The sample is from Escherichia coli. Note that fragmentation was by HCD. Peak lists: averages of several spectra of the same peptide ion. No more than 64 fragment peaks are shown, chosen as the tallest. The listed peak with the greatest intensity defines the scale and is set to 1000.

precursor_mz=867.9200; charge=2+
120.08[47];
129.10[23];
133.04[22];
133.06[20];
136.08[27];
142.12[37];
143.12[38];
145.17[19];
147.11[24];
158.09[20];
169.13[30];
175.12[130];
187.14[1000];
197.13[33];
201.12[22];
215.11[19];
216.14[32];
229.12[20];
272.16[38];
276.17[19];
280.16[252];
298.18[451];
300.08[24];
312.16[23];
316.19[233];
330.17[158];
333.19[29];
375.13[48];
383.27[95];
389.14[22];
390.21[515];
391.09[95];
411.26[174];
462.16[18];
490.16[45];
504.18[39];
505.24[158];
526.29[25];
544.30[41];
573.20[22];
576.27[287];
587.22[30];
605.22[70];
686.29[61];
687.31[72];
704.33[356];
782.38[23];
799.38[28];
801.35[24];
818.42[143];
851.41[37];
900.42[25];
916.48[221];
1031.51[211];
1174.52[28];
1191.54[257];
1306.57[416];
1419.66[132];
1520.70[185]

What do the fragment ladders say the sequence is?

The 2+ precursor at m/z 867.9200 corresponds to a neutral mass of 1733.825 Da.

y ions, from the C-terminus, starting at water plus a proton (19.018):
y1 175.12: +156.10 = R
y2 276.17: +101.05 = T
y3 333.19: +57.02 = G
y4 390.21: +57.02 = G
y5 505.24: +115.03 = D
y6 576.27: +71.03 = A
y(n) 916.48: +340.21 = a gap, left open
y(n) 1191.54: +275.06 = a gap, left open
y(n) 1306.57: +115.03 = D
y(n) 1419.66: +113.09 = L/I
y(n) 1520.70: +101.04 = T
From the last y ion to the intact peptide (MH+): 214.13 = a gap that could be L/I + T

b-ion ladder, read starting at the N-terminus, from a single proton (1.007):
b(n) 316.19: +315.18 = a gap, left open
b(n) 544.30: +228.11 = a gap that could be D + L/I, or E + V, or M + P
b(n) 704.33: +160.03 = a gap that could be C + G
b(n) 1031.51: +327.18 = a gap, left open

Joining the ladders at b 704.33 and y 916.48: 115.03 = D
Joining the ladders at b 1031.51 and y 916.48: 212.15 = a gap that could be L/I + V
Joining the ladders at b 1031.51 and y 576.27: 128.06 = Q

These singly charged ions give only part of the sequence: [214.13 Da]TLD[160.03 Da]D[212.15 Da]QADGGTR. Mass does not tell L from I, so L stands for either.

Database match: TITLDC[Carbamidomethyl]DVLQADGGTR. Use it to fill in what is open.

Gap 214.13 -> TI (214.132)
Gap 160.03 -> C[Carbamidomethyl] (160.031)
Gap 212.15 -> VL (212.152)
Calculated mass 1733.825 Da; observed 1733.825 Da.

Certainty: very high
Peak assignments: 175.12 y1, 276.17 y2, 333.19 y3, 390.21 y4, 505.24 y5, 576.27 y6, 916.48 y9, 1191.54 y11, 1306.57 y12, 1419.66 y13, 1520.70 y14, 316.19 b3, 544.30 b5, 704.33 b6, 1031.51 b9, 158.09 y1-NH3, 687.31 y7-NH3, 1174.52 y11-NH3, 197.13 b2-H2O, 298.18 b3-H2O, 411.26 b4-H2O, 526.29 b5-H2O, 801.35 b7-H2O, 900.42 b8-H2O, 187.14 a2, 201.12 internal-LD-CO, 229.12 internal-LD, 312.16 internal-TLD-H2O, 330.17 internal-TLD, 375.13 internal-C[Carbamidomethyl]DV, 389.14 internal-LDC[Carbamidomethyl], 391.09 internal-DC[Carbamidomethyl]D, 490.16 internal-DC[Carbamidomethyl]DV, 504.18 internal-LDC[Carbamidomethyl]D, 133.04 C(cam) immonium